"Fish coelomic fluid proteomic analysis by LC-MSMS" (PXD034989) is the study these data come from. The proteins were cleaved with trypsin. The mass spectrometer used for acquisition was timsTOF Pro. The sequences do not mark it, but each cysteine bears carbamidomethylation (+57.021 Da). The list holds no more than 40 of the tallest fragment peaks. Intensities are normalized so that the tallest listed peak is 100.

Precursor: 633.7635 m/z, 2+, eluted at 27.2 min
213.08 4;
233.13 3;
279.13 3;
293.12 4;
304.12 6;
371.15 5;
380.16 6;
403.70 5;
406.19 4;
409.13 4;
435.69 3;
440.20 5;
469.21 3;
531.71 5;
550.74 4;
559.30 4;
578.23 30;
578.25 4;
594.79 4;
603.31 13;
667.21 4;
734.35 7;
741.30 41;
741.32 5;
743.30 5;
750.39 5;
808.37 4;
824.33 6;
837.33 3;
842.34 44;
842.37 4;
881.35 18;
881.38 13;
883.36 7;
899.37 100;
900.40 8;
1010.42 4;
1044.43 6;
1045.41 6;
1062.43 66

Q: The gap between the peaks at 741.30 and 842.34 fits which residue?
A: gap=101.04; residue=threonine (T); residue mass=101.05

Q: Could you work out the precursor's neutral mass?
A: That works out to 1265.512 Da: (m/z − 1.00728) × 2.

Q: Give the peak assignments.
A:
  578.23 y_4
  741.30 y_5 +Y
  371.15 y_5++
  842.34 y_6 +T
  899.37 y_7 +G
  1062.43 y_8 +Y
  531.71 y_8++
  824.33 y_6-H2O
  881.35 y_7-H2O
  1044.43 y_8-H2O
  1045.41 y_8-NH3
  469.21 internal FYGT

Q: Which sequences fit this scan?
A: GFYGTYCENR, 0.99

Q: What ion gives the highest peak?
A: The ion y_7 gives the peak at m/z 899.37; it corresponds to the last 7 residues (GTYCENR), charge 1+.

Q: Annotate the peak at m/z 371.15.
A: For m/z 371.15, the assignment is y_5++: the last 5 residues (YCENR), charge 2+.

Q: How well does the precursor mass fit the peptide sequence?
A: The calculated m/z comes out at 633.7640, for an error of -0.8 ppm.

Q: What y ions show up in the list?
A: y4, y5, y6, y7 and y8.